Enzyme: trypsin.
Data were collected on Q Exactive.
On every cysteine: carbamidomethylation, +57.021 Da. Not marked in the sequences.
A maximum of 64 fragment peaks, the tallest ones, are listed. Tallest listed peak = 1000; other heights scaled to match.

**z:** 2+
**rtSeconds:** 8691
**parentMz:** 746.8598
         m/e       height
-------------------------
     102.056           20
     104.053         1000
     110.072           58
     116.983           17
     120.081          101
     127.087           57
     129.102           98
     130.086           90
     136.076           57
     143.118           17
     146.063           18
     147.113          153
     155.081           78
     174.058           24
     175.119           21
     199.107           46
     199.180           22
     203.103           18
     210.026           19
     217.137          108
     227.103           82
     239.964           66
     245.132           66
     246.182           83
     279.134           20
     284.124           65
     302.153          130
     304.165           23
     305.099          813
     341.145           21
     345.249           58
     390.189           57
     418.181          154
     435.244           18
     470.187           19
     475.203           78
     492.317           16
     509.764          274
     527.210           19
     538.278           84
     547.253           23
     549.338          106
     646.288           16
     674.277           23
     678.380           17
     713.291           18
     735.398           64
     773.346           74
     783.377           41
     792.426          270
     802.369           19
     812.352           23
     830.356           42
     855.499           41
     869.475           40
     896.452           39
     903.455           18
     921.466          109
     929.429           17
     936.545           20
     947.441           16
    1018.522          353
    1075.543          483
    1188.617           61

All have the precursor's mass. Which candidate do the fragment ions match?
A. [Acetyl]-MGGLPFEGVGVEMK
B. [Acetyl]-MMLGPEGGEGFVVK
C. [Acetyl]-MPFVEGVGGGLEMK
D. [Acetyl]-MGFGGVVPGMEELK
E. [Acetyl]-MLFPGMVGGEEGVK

B, that is, [Acetyl]-MMLGPEGGEGFVVK. How many b and y ions match? 2 for A, 18 for B, 7 for C, 2 for D and 3 for E.

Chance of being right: 99%
Assigned peaks: E immonium (102.056), M immonium (104.053), F immonium (120.081), GP-CO internal (127.087), y1-H2O (129.102), y1-NH3 (130.086), a1 (146.063), y1 (147.113), GP internal (155.081), b1 (174.058), PE-CO internal (199.107), ML-CO internal (217.137), PE internal (227.103), ML internal (245.132), y2 (246.182), GPE internal (284.124), MLG internal (302.153), GFV internal (304.165), b2 (305.099), GPEG internal (341.145), y3 (345.249), a3 (390.189), b3 (418.181), PEGGE internal (470.187), b4 (475.203), y4 (492.317), y10^2+ (509.764), PEGGEG internal (527.210), y11^2+ (538.278), y5 (549.338), y6 (678.380), y7 (735.398), y8 (792.426), y9-H2O (903.455), y9 (921.466), y10 (1018.522), y11 (1075.543), y12 (1188.617)